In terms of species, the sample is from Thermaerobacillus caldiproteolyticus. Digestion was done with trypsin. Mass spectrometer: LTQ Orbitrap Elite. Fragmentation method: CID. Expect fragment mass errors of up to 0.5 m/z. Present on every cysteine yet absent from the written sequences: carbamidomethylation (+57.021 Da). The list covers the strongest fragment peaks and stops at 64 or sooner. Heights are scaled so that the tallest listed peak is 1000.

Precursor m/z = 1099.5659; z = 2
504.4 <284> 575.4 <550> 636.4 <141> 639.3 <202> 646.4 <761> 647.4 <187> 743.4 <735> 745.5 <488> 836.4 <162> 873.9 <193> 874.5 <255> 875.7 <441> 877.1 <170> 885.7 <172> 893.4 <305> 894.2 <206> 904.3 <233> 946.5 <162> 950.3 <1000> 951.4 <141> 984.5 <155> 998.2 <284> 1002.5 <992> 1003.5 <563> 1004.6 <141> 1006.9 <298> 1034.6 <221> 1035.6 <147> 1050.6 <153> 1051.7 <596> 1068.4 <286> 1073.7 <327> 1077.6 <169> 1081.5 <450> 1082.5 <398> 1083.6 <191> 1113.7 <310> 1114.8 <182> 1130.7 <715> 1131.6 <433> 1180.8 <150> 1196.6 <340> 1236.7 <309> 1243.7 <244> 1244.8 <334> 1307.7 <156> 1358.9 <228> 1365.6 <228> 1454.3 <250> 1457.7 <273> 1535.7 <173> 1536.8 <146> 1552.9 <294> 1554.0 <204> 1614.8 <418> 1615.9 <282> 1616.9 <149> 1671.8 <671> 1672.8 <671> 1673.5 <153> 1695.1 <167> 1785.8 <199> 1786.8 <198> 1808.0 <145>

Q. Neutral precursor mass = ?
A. 2197.117 Da, from (m/z − 1.00728) × 2.

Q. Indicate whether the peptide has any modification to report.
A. No modifications to list.

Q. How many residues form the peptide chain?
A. Residue count: 21.

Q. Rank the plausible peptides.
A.
#1 SVIINGPCNLQGAEVAATDLR (very high)

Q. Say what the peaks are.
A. 950.3 [y18^2+]; 1002.5 [y10]; 646.4 [y6]; 1130.7 [y11]; 1672.8 [y16 M+1]; 1671.8 [y16]; 1003.5 [y10 M+1]; 575.4 [y5]; 745.5 [y7]; 1131.6 [y11 M+1]; 1614.8 [y15]; 1196.6 [b11]; 893.4 [y17^2+]; 1615.9 [y15 M+1]; 874.5 [y8]; 1243.7 [y12]; 1785.8 [y17]; 1786.8 [y17 M+1]; 647.4 [y6 M+1]; 1535.7 [b15-NH3]; 836.4 [y16^2+]; 1307.7 [b13-NH3]; 984.5 [y10-H2O]; 1050.6 [b10-H2O]; 1536.8 [b15-NH3 M+1]

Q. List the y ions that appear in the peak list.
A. y5, y6, y7, y8, y10, y11, y12, y15, y16, y17 and y18.

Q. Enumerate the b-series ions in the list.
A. b11.

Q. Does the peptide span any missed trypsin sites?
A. Missed sites: 0.